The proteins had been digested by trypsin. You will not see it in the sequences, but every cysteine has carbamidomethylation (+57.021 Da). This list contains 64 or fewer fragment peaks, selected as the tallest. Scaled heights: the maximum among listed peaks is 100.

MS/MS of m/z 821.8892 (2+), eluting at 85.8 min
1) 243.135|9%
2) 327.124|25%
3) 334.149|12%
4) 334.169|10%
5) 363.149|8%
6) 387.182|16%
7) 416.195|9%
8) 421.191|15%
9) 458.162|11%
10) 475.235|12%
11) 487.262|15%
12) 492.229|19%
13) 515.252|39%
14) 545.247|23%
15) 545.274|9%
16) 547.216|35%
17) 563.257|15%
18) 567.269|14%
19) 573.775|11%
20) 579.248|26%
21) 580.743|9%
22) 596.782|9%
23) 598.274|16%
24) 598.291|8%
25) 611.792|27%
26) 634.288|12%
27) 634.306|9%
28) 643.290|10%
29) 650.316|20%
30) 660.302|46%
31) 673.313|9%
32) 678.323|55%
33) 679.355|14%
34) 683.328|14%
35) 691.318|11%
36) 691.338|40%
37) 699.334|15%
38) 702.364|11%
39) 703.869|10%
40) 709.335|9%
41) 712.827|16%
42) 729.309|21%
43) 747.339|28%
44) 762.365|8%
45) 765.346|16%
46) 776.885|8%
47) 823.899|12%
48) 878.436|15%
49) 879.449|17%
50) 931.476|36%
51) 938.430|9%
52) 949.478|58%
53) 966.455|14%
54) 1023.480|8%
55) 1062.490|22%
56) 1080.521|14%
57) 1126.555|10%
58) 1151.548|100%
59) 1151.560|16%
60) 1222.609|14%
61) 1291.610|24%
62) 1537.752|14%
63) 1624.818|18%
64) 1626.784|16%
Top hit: VAGTWYSLAMAASDIS
Conf.: 99%
Calculated monoisotopic mass: 1641.7709 Da | Precursor error: -4.3 ppm | Cleavages seen: 9 of 15 | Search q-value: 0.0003 | Source protein: Beta-lactoglobulin (LGB, P02754) | Location: 31-46 | Protein's organism: Bos taurus | Precursor neutral mass: 1641.764 Da | Cleavage: one end was not made by the enzyme | Order not shown by the fragments: V1-W5, S13-I15
Fragment annotation: 416.195 -> internal AGTW | 421.191 -> y4 | 487.262 -> a5 | 492.229 -> y5 | 515.252 -> b5 | 545.247 -> y6-H2O | 563.257 -> y6 | 660.302 -> b6-H2O | 678.323 -> b6 | 747.339 -> b7-H2O | 765.346 -> b7 | 878.436 -> b8 | 931.476 -> b9-H2O | 949.478 -> b9 | 1062.490 -> b10-H2O | 1080.521 -> b10 | 1151.560 -> b11 | 1222.609 -> b12 | 1291.610 -> b13-H2O | 1537.752 -> b15